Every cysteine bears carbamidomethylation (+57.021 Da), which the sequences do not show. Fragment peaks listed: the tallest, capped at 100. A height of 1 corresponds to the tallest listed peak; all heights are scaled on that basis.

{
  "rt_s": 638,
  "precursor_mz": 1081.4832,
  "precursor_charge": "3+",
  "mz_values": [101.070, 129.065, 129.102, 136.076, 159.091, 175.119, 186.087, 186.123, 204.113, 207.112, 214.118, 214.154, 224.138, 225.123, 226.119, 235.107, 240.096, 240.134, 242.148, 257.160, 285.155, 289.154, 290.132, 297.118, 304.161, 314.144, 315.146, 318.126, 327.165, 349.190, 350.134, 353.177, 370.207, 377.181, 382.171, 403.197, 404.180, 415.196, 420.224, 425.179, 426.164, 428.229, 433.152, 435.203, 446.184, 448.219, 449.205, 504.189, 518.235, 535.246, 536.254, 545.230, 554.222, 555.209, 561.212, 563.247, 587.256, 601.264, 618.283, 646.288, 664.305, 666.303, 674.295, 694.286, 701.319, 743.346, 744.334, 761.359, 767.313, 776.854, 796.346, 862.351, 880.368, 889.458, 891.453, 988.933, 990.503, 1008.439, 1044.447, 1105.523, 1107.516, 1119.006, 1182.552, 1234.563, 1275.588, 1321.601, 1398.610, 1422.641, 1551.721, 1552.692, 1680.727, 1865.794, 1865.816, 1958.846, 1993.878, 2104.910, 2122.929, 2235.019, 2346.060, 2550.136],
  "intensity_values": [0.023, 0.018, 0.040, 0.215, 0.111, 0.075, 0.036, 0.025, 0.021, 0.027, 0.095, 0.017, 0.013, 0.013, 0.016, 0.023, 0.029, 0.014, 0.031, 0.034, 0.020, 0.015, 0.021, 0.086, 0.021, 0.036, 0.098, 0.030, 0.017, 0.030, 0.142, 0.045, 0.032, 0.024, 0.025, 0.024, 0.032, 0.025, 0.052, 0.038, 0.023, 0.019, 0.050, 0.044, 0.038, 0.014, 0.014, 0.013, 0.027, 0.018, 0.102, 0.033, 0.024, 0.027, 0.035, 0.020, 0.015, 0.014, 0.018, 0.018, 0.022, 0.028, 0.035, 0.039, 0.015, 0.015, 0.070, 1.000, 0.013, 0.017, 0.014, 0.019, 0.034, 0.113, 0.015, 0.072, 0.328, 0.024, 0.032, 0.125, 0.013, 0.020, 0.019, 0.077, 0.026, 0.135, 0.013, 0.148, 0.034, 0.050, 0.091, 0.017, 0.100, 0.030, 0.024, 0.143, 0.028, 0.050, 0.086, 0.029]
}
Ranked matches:
- GGVYADMWQLQQGQEETSEDTKPQTMER (prob. 0.99)
Modified residues: none
Theoretical neutral mass: 3241.4292 Da
Error: -0.4 ppm
Backbone bonds with an ion: 22 of 27
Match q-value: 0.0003
Measured neutral mass: 3241.428 Da
Fragment assignments: 761.359 -> y6, 990.503 -> y8, 136.076 -> immonium Y, 1422.641 -> y12, 2104.910 -> y18-NH3, 350.134 -> int. YAD, 1321.601 -> y11, 1105.523 -> y9, 889.458 -> y7, 159.091 -> immonium W, 536.254 -> y4, 1865.816 -> y16, 315.146 -> int. WQ, 214.118 -> b3, 1680.727 -> y14, 2346.060 -> y20-NH3, 1234.563 -> y10, 175.119 -> y1, 988.933 -> y17-NH3++, 744.334 -> y6-NH3, 420.224 -> a5, 433.152 -> int. DMW, 2235.019 -> y19, 435.203 -> y3, 694.286 -> b7, 446.184 -> int. MWQ, 314.144 -> int. QQG, 186.087 -> int. QG, 561.212 -> int. DMWQ, 880.368 -> b8, 545.230 -> b6-H2O, 370.207 -> int. QLQ, 242.148 -> int. QL, 318.126 -> int. MW, 518.235 -> y4-H2O, 207.112 -> int. YA-CO, 186.123 -> a3, 1993.878 -> y17, 377.181 -> b4, 101.070 -> immonium Q, 235.107 -> int. YA, 664.305 -> y5, 290.132 -> int. MW-CO, 304.161 -> y2, 563.247 -> b6, 428.229 -> int. WQL, 862.351 -> b8-H2O, 646.288 -> y5-H2O, 214.154 -> int. QL-CO, 327.165 -> int. PQT, 226.119 -> int. PQ, 743.346 -> y6-H2O, 448.219 -> b5, 449.205 -> int. VYAD, 504.189 -> int. ADMW

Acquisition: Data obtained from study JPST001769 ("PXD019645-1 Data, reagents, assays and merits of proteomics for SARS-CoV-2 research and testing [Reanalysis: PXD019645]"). Enzyme used for proteolysis: trypsin. Acquisition instrument: Orbitrap Fusion Lumos.